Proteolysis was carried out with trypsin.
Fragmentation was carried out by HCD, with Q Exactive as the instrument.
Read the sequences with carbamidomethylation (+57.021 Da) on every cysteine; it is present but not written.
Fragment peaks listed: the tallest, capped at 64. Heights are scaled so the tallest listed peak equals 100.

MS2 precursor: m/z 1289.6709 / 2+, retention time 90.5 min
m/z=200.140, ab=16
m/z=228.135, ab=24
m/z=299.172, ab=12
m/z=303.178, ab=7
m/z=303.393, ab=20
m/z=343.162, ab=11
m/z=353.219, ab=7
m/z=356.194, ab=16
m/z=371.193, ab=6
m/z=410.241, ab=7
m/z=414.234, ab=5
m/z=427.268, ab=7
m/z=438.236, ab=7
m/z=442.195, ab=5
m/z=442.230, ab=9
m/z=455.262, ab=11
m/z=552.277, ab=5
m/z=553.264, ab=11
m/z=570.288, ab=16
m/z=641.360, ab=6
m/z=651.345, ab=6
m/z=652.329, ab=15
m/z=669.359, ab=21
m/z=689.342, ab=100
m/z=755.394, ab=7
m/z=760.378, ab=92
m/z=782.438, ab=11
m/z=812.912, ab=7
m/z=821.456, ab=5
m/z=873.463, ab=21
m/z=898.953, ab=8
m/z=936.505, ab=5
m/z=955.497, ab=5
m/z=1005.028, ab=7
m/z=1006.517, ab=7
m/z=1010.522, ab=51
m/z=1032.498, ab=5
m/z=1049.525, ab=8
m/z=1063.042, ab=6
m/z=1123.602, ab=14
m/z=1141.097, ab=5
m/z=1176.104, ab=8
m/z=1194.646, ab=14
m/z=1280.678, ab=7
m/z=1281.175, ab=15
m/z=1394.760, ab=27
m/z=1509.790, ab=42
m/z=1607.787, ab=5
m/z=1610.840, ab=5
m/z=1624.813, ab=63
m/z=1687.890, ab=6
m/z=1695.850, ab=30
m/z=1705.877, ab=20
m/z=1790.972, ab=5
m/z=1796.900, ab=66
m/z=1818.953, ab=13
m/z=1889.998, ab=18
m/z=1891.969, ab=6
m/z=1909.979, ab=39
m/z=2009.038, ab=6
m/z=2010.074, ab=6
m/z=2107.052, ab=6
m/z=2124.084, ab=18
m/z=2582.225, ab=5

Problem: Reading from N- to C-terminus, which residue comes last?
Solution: Arginine, symbol R.

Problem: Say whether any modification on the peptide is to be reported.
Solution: Yes, deamidation on N11.

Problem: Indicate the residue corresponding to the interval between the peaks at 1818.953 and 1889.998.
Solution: The gap is 71.045, which matches alanine (A), residue mass 71.037.

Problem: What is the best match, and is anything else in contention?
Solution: NLAGVDVITAN(deam)DLSAIHIAPGTMAGR
Probability correct: 0.99

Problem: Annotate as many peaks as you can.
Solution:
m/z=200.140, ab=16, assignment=a2
m/z=228.135, ab=24, assignment=b2
m/z=299.172, ab=12, assignment=b3
m/z=303.178, ab=7, assignment=y3
m/z=303.393, ab=20, assignment=none
m/z=343.162, ab=11, assignment=int. AGVD
m/z=353.219, ab=7, assignment=none
m/z=356.194, ab=16, assignment=b4
m/z=371.193, ab=6, assignment=int. GVDV
m/z=410.241, ab=7, assignment=none
m/z=414.234, ab=5, assignment=none
m/z=427.268, ab=7, assignment=a5
m/z=438.236, ab=7, assignment=b5-NH3
m/z=442.195, ab=5, assignment=none
m/z=442.230, ab=9, assignment=none
m/z=455.262, ab=11, assignment=b5
m/z=552.277, ab=5, assignment=b6-H2O
m/z=553.264, ab=11, assignment=b6-NH3
m/z=570.288, ab=16, assignment=b6
m/z=641.360, ab=6, assignment=a7
m/z=651.345, ab=6, assignment=b7-H2O
m/z=652.329, ab=15, assignment=b7-NH3
m/z=669.359, ab=21, assignment=b7
m/z=689.342, ab=100, assignment=y7
m/z=755.394, ab=7, assignment=y15^2+
m/z=760.378, ab=92, assignment=y8
m/z=782.438, ab=11, assignment=b8
m/z=812.912, ab=7, assignment=y16^2+
m/z=821.456, ab=5, assignment=none
m/z=873.463, ab=21, assignment=y9
m/z=898.953, ab=8, assignment=y18^2+
m/z=936.505, ab=5, assignment=none
m/z=955.497, ab=5, assignment=y19^2+
m/z=1005.028, ab=7, assignment=y20^2+
m/z=1006.517, ab=7, assignment=none
m/z=1010.522, ab=51, assignment=y10
m/z=1032.498, ab=5, assignment=none
m/z=1049.525, ab=8, assignment=none
m/z=1063.042, ab=6, assignment=none
m/z=1123.602, ab=14, assignment=y11
m/z=1141.097, ab=5, assignment=none
m/z=1176.104, ab=8, assignment=y24^2+
m/z=1194.646, ab=14, assignment=y12
m/z=1280.678, ab=7, assignment=none
m/z=1281.175, ab=15, assignment=none
m/z=1394.760, ab=27, assignment=y14
m/z=1509.790, ab=42, assignment=y15
m/z=1607.787, ab=5, assignment=y16-NH3
m/z=1610.840, ab=5, assignment=none
m/z=1624.813, ab=63, assignment=y16
m/z=1687.890, ab=6, assignment=none
m/z=1695.850, ab=30, assignment=y17
m/z=1705.877, ab=20, assignment=b17
m/z=1790.972, ab=5, assignment=a18
m/z=1796.900, ab=66, assignment=y18
m/z=1818.953, ab=13, assignment=b18
m/z=1889.998, ab=18, assignment=b19
m/z=1891.969, ab=6, assignment=y19-H2O
m/z=1909.979, ab=39, assignment=y19
m/z=2009.038, ab=6, assignment=y20
m/z=2010.074, ab=6, assignment=none
m/z=2107.052, ab=6, assignment=y21-NH3
m/z=2124.084, ab=18, assignment=y21
m/z=2582.225, ab=5, assignment=none

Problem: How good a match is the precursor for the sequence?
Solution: The calculated value is m/z 1289.6683, and the resulting error is +2.0 ppm.

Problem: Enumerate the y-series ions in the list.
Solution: y3, y7, y8, y9, y10, y11, y12, y14, y15, y16, y17, y18, y19, y20, y21 and y24.